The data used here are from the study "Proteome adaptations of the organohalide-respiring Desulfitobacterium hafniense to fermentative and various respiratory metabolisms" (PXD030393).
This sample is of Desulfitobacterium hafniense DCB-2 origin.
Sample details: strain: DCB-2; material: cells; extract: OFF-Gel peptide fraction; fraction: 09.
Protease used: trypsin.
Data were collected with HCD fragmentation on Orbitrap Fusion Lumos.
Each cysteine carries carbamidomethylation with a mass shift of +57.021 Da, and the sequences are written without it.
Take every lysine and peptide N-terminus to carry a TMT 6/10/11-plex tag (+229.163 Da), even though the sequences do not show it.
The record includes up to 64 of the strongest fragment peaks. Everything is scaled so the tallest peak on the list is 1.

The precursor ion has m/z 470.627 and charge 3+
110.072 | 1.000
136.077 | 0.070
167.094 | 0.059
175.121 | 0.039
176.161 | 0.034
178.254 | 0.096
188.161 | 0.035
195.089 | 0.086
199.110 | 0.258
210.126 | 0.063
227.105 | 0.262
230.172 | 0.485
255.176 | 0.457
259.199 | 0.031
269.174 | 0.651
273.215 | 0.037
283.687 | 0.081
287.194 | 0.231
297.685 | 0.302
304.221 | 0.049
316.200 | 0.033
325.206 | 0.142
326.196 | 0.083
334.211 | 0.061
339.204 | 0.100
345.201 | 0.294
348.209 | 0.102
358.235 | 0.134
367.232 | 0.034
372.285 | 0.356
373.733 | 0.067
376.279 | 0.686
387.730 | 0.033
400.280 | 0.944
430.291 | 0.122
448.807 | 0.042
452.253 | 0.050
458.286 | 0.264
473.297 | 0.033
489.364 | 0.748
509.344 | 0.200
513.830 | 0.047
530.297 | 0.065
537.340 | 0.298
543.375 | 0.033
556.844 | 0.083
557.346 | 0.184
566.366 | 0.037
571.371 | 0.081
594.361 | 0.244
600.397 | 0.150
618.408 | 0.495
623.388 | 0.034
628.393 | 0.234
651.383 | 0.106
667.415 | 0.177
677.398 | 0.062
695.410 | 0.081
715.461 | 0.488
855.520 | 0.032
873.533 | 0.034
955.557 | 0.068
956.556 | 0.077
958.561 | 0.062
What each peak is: 376.279 [y1 +K], 489.364 [y2 +L], 618.408 [y3 +E], 715.461 [y4 +P], 358.235 [y4++], 873.533 [y6 +GT], 287.194 [b1 +G], 400.280 [b2 +L], 537.340 [b3 +H], 269.174 [b3++], 594.361 [b4 +G], 297.685 [b4++], 695.410 [b5 +T], 348.209 [b5++], 600.397 [y3-H2O], 855.520 [y6-H2O], 677.398 [b5-H2O], 339.204 [b5-H2O++], 387.730 [b6-H2O++], 452.253 [b7-H2O++], 259.199 [a1], 372.285 [a2], 509.344 [a3], 566.366 [a4], 667.415 [a5], 167.094 [HG-CO internal], 195.089 [HG internal], 199.110 [TP internal], 227.105 [PE internal], 110.072 [H immonium], 230.172 [intact tag]
Best hit: GLHGTPELK (confident, 99%)
Modified residues: only the fixed ones; Molecular formula: C58[13C]8H110N14[15N]2O17; Monoisotopic mass: 1408.8444 Da; Backbone bonds with an ion: 8 of 8; Protein match: DUF1694 domain-containing protein (Dhaf_4210, B8FTX5); Protein positions: 15-23; Taxon: Desulfitobacterium hafniense; Cleavage: one end was not made by the enzyme